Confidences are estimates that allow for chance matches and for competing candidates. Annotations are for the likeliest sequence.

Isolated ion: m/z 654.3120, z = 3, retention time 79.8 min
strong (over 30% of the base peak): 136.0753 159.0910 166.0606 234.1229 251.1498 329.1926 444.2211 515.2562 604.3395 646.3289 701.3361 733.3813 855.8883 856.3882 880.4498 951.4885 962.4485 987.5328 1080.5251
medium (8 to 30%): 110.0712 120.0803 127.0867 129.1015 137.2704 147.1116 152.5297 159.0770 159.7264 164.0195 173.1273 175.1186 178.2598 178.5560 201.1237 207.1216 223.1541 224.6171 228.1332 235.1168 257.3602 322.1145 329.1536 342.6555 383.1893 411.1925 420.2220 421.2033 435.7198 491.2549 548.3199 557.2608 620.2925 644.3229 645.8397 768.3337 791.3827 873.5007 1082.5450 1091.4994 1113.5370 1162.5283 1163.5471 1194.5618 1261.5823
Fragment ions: y1 +R = 175.1186 | y3 +GP = 329.1926 | y4 +N(+0.98) = 444.2211 | y5 +A = 515.2562 | y6 +W = 701.3361 | y9 +GGF = 962.4485 | y10 +E = 1091.4994 | y11 +A = 1162.5283 | y15²⁺ = 855.8883 | b2 +LH = 251.1498 | b7²⁺ = 435.7198 | b10 +EGG = 1113.5370 | b10²⁺ = 557.2608 | y6-NH3²⁺ = 342.6555 | a2 = 223.1541 | int(HP-CO) = 207.1216 | int(HP) = 235.1168 | int(PHWQA) = 620.2925 | imm(H) = 110.0712 | imm(F) = 120.0803 | imm(W) = 159.0910 | y15²⁺ 13C = 856.3882
Sequence: LHPHWQAEGGFWAN(+0.98)GPR
Chance of being right: 99%
Competing matches: -
Mods: deamidation on N14
Chemical formula: C91H121N27O23
Calculated monoisotopic mass: 1959.9129 Da
Precursor error: +0.7 ppm
Matched intensity: 46%
Bond coverage: 10 of 16
Measured neutral mass: 1959.914 Da

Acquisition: Proteolytic enzyme: trypsin. Frag. method: HCD.